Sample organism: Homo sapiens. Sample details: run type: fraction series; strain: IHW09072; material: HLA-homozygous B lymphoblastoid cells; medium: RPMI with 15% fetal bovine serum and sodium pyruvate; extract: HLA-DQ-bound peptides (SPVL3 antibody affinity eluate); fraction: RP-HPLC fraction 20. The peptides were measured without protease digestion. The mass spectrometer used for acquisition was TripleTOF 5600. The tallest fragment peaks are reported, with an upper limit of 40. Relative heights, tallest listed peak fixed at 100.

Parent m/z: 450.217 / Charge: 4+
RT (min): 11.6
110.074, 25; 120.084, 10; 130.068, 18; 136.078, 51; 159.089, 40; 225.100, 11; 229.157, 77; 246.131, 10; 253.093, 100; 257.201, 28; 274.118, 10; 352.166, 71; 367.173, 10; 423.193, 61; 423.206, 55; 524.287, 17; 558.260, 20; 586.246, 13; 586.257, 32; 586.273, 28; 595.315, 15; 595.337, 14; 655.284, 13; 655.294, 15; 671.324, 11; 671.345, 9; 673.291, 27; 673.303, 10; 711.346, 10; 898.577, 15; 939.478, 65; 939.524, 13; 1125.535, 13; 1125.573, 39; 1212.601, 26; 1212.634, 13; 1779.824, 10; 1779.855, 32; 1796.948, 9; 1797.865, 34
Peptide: DHVAYSWSEKAGTHPL (confidence 0.99)
Elemental formula: C81H116N22O25; Share of listed intensity explained: 69%; Neutral mass: 1796.839 Da
Peak assignments: 110.074: immonium H, 136.078: immonium Y, 159.089: immonium W, 225.100: a2, 229.157: y2, 253.093: b2, 274.118: internal SW, 352.166: b3, 367.173: internal AGTH, 423.193: b4, 524.287: y5, 558.260: a5, 586.257: b5, 595.315: y6, 655.284: b6-H2O, 673.291: b6, 939.478: y9, 1125.573: y10, 1212.601: y11, 1797.865: precursor